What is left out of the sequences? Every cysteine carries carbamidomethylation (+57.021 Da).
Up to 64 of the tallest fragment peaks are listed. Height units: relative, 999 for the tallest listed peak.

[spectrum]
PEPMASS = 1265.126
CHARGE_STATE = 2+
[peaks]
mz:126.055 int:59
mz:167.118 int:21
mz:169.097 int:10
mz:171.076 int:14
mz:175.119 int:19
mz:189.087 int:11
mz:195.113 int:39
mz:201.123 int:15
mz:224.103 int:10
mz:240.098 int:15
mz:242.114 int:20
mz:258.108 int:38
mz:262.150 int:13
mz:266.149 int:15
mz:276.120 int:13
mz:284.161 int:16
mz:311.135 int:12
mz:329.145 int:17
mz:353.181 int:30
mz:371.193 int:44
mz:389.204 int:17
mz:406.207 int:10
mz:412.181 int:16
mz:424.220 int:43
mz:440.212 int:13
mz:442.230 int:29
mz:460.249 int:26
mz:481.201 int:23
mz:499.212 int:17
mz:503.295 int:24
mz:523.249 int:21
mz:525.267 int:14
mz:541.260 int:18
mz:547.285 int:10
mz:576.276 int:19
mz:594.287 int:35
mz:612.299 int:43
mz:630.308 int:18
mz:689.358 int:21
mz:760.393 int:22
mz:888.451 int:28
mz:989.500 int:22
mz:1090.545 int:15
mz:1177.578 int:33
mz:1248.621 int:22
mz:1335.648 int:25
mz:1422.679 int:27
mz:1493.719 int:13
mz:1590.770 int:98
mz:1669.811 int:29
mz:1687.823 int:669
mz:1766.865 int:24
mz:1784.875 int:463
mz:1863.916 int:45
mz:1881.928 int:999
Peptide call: STSLSTAPPPPASSASTTGAAGEQLSR (99%)
Chemical formula: C104H173N31O42; Matched intensity: 87%; Observed mass: 2528.237 Da
Marked peaks:
167.12	int. PP-CO
169.10	int. AP
171.08	b2-H2O
175.12	y1
189.09	b2
195.11	int. PP
201.12	int. SL
258.11	b3-H2O
262.15	y2
266.15	int. APP
276.12	b3
329.15	int. AAGE
353.18	int. PPAS
371.19	b4-H2O
389.20	b4
440.21	int. PPASS
503.30	y4
547.29	int. PPPPAS
630.31	b7-H2O
689.36	y6
760.39	y7
888.45	y9
989.50	y10
1090.55	y11
1177.58	y12
1248.62	y13
1335.65	y14
1422.68	y15
1493.72	y16
1590.77	y17
1669.81	y18-H2O
1687.82	y18
1766.87	y19-H2O
1784.88	y19
1863.92	y20-H2O
1881.93	y20

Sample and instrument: Species in the dataset: Spodoptera frugiperda and Trichoplusia ni. Conditions of this sample: strain: Sf21; material: cells; extract: tryptic peptides, high pH reversed-phase prefractionated; method: MaxQuant Andromeda peak list, HCD FTMS. Proteolytic enzyme: trypsin. These are deconvoluted peaks, so an ion of higher charge, the precursor included, can appear at its 1+ m/z.